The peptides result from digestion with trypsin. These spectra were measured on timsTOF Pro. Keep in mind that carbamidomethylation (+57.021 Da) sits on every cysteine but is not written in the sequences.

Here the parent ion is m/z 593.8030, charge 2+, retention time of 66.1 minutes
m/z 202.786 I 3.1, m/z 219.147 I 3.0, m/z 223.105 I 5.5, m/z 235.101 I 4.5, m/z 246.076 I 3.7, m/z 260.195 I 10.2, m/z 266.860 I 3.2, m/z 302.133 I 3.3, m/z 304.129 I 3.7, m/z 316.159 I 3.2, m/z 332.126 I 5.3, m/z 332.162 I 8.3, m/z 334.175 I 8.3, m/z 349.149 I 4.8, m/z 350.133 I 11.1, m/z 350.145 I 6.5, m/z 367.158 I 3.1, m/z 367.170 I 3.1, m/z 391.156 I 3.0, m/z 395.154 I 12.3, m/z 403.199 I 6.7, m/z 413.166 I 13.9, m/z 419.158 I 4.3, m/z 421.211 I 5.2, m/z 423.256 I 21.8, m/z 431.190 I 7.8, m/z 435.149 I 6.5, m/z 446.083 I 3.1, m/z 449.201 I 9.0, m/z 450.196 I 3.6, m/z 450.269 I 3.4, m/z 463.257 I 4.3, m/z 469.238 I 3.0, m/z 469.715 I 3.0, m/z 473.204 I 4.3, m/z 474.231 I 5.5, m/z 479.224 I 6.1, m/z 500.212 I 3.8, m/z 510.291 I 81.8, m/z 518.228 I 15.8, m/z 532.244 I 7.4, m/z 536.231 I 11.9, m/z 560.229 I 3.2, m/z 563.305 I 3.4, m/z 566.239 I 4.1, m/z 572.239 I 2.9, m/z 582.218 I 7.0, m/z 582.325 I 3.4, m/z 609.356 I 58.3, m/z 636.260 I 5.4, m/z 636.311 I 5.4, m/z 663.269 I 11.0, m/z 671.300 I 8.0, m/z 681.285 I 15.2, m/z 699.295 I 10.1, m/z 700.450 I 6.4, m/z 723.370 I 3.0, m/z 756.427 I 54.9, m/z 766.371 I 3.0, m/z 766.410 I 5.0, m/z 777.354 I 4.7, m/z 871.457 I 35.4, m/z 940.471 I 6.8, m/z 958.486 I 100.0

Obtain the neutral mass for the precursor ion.
Take the m/z, subtract 1.00728, multiply what remains by 2, and you get 1185.591 Da.

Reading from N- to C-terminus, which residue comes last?
Lysine (K)

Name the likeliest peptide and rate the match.
EVSDFVSYLK
Probability correct: 99%

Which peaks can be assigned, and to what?
958.486 = y8; 510.291 = y4; 609.356 = y5; 756.427 = y6; 871.457 = y7; 423.256 = y3; 413.166 = b4-H2O; 350.133 = internal SDF; 260.195 = y2; 449.201 = internal VSDF; 334.175 = internal FVS; 940.471 = y8-H2O; 332.126 = internal SDF-H2O; 463.257 = internal VSYL; 302.133 = internal VSD; 560.229 = b5-H2O

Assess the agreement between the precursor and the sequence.
Calc. m/z 593.8032, error -0.3 ppm.

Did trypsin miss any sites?
No.

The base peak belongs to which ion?
Peak m/z 958.486 -> y8: the last 8 residues (SDFVSYLK), charge 1+.

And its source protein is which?
Protein disulfide-isomerase (LOC115197107, A0A673ZEI9, Salmo trutta), residues 473 to 482.